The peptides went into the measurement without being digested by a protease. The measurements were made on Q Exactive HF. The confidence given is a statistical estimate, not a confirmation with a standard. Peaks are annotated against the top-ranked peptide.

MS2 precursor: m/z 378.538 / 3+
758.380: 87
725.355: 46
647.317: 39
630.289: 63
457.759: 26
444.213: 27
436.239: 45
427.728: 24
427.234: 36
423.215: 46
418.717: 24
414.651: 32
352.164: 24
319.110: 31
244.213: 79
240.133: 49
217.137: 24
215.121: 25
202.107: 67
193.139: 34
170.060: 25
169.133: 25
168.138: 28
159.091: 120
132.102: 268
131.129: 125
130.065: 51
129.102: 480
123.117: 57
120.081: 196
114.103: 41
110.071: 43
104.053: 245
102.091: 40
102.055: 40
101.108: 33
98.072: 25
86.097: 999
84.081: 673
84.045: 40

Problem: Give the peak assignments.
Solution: 84.045 is imm. E-H2O, 84.081 is imm. K-NH3, 86.097 is imm. L/I, 101.108 is a1, 102.055 is imm. E, 104.053 is imm. M, 132.102 is y1, 159.091 is imm. W, 240.133 is b2-H2O, 427.234 is b7-H2O²⁺, 427.728 is b7-NH3²⁺, 436.239 is b7²⁺, 444.213 is b4, 630.289 is b5, 758.380 is b6

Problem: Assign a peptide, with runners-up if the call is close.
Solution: KEGEWKIML
Reliability: 0.99

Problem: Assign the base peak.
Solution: m/z 86.097 represents imm. L/I, namely the immonium ion of leucine or isoleucine.

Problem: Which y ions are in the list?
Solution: y1.

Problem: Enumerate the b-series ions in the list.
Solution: b4, b5, b6 and b7.

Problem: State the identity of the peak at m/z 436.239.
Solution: m/z 436.239, ion b7²⁺, the first 7 residues (KEGEWKI), charge 2+.